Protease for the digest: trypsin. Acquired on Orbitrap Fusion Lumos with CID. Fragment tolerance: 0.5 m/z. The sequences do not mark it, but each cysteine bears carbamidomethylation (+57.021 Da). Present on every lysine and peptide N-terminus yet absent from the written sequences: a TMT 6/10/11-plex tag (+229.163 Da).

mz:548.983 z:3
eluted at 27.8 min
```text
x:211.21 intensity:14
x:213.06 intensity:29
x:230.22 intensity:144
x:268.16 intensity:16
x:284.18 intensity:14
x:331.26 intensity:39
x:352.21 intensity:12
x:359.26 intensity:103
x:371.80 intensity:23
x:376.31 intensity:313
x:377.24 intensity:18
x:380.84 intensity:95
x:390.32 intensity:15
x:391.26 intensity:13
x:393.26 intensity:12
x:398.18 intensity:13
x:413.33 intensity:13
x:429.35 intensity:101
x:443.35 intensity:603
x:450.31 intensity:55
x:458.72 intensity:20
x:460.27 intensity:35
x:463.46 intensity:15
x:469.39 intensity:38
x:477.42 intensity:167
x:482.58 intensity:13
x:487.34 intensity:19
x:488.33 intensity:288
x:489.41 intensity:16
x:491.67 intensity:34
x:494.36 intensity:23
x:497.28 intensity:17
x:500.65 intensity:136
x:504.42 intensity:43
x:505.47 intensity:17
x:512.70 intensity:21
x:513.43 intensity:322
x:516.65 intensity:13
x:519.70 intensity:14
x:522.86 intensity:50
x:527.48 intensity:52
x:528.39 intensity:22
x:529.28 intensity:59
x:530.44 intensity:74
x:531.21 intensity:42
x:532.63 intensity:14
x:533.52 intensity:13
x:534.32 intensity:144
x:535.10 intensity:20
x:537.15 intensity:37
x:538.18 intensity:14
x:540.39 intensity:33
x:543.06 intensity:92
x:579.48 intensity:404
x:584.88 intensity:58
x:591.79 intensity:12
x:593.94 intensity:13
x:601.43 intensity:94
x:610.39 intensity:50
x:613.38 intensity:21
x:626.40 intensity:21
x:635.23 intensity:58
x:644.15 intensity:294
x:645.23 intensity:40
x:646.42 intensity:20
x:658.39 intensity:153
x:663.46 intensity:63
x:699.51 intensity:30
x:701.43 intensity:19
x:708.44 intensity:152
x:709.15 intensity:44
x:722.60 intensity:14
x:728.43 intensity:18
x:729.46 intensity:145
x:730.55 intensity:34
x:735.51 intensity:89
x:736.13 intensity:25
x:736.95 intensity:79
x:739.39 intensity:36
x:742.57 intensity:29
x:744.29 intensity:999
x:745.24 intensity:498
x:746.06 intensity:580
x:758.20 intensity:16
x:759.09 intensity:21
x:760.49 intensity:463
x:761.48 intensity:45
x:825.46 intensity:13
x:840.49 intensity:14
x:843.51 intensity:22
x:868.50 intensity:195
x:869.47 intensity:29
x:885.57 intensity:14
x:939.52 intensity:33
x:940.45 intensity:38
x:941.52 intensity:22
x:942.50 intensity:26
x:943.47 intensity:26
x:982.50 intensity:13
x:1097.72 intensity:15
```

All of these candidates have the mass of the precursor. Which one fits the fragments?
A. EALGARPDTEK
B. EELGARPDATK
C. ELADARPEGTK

EELGARPDATK, listed as B.

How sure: high, 99%
Marked peaks:
a1: 331.26
b1: 359.26
y1: 376.31
y1 13C: 377.24
y5²⁺: 380.84
b6²⁺: 443.35
y2: 477.42
b2: 488.33
b2 13C: 489.41
y7²⁺: 494.36
y8²⁺: 522.86
y3-H2O: 530.44
prec-H2O³⁺: 543.06
y9²⁺: 579.48
b9²⁺: 584.88
b3: 601.43
y10²⁺: 644.15
b4: 658.39
y4: 663.46
b5: 729.46
b5 13C: 730.55
y5: 760.49
y5 13C: 761.48
b6-NH3: 868.50
b6-NH3 13C: 869.47